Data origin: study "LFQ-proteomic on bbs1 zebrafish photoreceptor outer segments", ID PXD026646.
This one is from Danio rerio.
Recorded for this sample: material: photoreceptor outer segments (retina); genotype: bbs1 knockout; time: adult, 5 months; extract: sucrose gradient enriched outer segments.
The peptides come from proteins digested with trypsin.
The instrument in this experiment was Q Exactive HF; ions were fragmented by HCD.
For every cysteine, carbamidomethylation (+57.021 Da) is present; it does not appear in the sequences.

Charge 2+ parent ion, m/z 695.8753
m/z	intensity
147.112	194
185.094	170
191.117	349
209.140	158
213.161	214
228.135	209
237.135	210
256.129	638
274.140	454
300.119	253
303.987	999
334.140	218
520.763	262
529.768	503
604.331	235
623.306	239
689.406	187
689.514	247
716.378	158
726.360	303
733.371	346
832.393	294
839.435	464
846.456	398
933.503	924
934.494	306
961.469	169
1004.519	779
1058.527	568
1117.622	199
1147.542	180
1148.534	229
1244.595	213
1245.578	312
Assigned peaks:
* 147.112 = y1+ +K
* 604.331 = y5+
* 733.371 = y6+ +E
* 846.456 = y7+ +I
* 1004.519 = y9+ +AS
* 1117.622 = y10+ +L
* 274.140 = b3+ +SSV
* 256.129 = b3-H2O+
Rank 1: SSVLASIESELQK - firm, 99%
Molecular formula: C59H103N15O23
Theoretical neutral mass: 1389.7351 Da
Backbone bonds with an ion: 6 of 12
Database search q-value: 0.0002
Measured neutral mass: 1389.736 Da
Stretches of unproven order: S1-V3, A5-S6, S9-Q12
Likely also present: HVINFDLPSDIEEYVHR, 3+, precursor 695.01. Ions: b2+ 237.135, b6+ 726.360, y6+ 832.393, b7+ 839.435, y9+ 1147.542, y10+ 1244.595